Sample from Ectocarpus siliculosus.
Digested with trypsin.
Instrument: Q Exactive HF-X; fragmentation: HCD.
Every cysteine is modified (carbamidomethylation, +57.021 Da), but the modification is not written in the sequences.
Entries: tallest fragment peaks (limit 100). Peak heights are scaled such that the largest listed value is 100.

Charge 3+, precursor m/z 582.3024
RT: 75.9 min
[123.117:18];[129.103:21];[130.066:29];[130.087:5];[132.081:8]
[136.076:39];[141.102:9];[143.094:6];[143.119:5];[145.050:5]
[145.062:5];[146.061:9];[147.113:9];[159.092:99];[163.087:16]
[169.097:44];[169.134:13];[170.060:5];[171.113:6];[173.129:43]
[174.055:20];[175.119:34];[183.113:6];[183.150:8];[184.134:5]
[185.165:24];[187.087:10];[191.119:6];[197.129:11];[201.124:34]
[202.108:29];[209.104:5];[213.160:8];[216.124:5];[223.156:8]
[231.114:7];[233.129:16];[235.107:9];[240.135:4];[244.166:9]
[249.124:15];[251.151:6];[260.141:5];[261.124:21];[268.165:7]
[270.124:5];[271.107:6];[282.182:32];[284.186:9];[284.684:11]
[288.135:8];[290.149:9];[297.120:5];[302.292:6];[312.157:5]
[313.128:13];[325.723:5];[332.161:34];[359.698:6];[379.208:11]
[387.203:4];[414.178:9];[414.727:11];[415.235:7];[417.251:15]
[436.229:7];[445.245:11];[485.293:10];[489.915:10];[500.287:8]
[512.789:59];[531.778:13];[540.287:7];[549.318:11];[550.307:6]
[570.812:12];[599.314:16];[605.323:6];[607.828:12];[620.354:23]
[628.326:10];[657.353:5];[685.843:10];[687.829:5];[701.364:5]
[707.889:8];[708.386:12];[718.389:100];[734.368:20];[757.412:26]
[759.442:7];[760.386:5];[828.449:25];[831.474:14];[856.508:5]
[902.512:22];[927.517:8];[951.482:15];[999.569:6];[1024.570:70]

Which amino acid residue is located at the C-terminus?
Arginine, i.e. R.

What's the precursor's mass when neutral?
The m/z less the proton mass (1.00728), all multiplied by 3, is 1743.885 Da.

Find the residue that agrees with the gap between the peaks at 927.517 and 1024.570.
The difference is 97.053, which corresponds to proline (P), residue mass 97.053.

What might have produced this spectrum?
GSWTVW(+3.99)PVAHAINFR, probability 0.90

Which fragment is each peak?
159.09 is W immonium | 1024.57 is y9 | 512.79 is y9 2+ | 175.12 is y1 | 757.41 is y6 | 828.45 is y7 | 620.35 is y5 | 599.31 is y10-NH3 2+ | 313.13 is b3-H2O | 607.83 is y10 2+ | 708.39 is y12 2+ M+1 | 549.32 is y4 | 414.73 is y7 2+ | 379.21 is y6 2+ | 414.18 is b4-H2O | 707.89 is y12 2+ | 927.52 is y8 | 268.17 is int(PVA) | 436.23 is y3 | 145.06 is b2 | 657.35 is y11 2+ | 387.20 is int(WTV)

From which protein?
Uncharacterized protein (Esi_0073_0139, D7G6E5), residues 254 to 268.

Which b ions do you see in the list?
b2.

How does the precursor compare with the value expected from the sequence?
The computed m/z is 582.3021; the error is therefore +0.5 ppm.

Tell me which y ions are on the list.
y1, y3, y4, y5, y6, y7, y8, y9, y10, y11 and y12.